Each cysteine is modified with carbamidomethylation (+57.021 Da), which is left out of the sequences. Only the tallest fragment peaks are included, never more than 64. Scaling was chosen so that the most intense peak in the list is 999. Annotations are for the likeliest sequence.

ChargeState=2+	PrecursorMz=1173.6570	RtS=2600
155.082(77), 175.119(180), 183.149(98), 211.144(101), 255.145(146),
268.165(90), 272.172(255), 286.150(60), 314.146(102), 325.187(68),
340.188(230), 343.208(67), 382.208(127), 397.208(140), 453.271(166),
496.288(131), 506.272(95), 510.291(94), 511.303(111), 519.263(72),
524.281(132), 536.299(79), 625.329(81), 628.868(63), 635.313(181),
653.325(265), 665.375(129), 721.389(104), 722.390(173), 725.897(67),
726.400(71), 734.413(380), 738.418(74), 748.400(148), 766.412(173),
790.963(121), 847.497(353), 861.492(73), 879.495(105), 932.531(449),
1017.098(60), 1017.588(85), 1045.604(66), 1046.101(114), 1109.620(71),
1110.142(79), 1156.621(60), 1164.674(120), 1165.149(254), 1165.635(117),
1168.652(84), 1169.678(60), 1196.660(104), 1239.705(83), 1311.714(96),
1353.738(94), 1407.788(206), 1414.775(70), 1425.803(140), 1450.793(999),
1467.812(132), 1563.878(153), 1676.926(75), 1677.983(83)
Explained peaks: y16-NH3+ at 1450.793; y10+ at 932.531; y16++ at 734.413; y18++ at 847.497; b8+ at 653.325; y2+ at 272.172; precursor-NH3++ at 1165.149; internal PLE at 340.188; b8-H2O+ at 635.313; y1+ at 175.119; b9+ at 766.412; y8+ at 722.390; internal PLEL at 453.271; y17-NH3+ at 1563.878; b9-H2O+ at 748.400; y2-NH3+ at 255.145; internal GPLE at 397.208; y16+ at 1467.812; b7+ at 524.281; a7+ at 496.288; y7+ at 665.375; y17++ at 790.963; y22++ M+1 at 1046.101; y5+ at 511.303; b10+ at 879.495; b5+ at 314.146; internal PL at 211.144; internal PL-CO at 183.149; b7-H2O+ at 506.272; y15-NH3+ at 1353.738; internal GPL at 268.165; y13-NH3+ at 1239.705; a8+ at 625.329; internal GP at 155.082; a9+ at 738.418; b10-H2O+ at 861.492; y16-NH3++ M+1 at 726.400; y24++ at 1109.620; b16+ at 1414.775; internal LPGG at 325.187; y16-NH3++ at 725.897; y3+ at 343.208; y22++ at 1045.604; y13++ at 628.868; a5+ at 286.150; y21++ at 1017.098
Best hit: AGGAGPLELLPGGPARPLGPGPAAPR
Match probability: 0.99
Intensity explained: 80%; Measured neutral mass: 2345.299 Da; Residues the ladder does not order: A1-G2, G3-A4, P6-L7, P11-G13, P14-R16, P17-L18, P20-G21, P22-A23

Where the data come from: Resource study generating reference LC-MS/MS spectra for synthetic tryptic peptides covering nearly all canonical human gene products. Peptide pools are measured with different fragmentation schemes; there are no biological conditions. Sample details: run type: standard. Acquired with HCD fragmentation. The peptides are synthetic standards.